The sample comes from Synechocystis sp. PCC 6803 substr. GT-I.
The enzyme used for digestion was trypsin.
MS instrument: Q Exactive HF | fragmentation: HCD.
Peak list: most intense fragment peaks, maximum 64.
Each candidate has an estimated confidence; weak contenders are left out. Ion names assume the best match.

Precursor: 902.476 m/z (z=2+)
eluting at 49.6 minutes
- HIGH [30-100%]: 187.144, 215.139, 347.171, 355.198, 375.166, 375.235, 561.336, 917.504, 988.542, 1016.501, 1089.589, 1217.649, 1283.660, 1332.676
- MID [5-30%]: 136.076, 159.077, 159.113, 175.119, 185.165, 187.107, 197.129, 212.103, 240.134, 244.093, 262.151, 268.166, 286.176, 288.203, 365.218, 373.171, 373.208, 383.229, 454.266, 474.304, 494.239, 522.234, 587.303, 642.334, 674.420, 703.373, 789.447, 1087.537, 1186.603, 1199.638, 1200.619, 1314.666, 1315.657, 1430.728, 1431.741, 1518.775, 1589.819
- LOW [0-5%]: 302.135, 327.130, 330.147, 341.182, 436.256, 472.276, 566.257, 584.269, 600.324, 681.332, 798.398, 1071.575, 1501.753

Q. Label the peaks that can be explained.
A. 175.119 [y1]; 262.151 [y2]; 375.235 [y3]; 474.304 [y4]; 561.336 [y5]; 674.420 [y6]; 789.447 [y7]; 917.504 [y8]; 988.542 [y9]; 1089.589 [y10]; 1217.649 [y11]; 1332.676 [y12]; 1431.741 [y13]; 1518.775 [y14]; 1589.819 [y15]; 215.139 [b2]; 286.176 [b3]; 373.208 [b4]; 472.276 [b5]; 587.303 [b6]; 1071.575 [y10-H2O]; 1199.638 [y11-H2O]; 1200.619 [y11-NH3]; 600.324 [y11-H2O^2]; 1314.666 [y12-H2O]; 1315.657 [y12-NH3]; 1501.753 [y14-NH3]; 197.129 [b2-H2O]; 268.166 [b3-H2O]; 355.198 [b4-H2O]; 454.266 [b5-H2O]; 798.398 [b8-H2O]; 187.144 [a2]; 159.077 [AS internal]; 159.113 [SV-CO internal]; 187.107 [SV internal]; 244.093 [DQ internal]; 302.135 [SVD internal]; 373.171 [ASVD internal]

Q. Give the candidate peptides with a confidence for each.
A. TLASVDQTAQDLSVLSR, firm

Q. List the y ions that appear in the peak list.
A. y1, y2, y3, y4, y5, y6, y7, y8, y9, y10, y11, y12, y13, y14 and y15.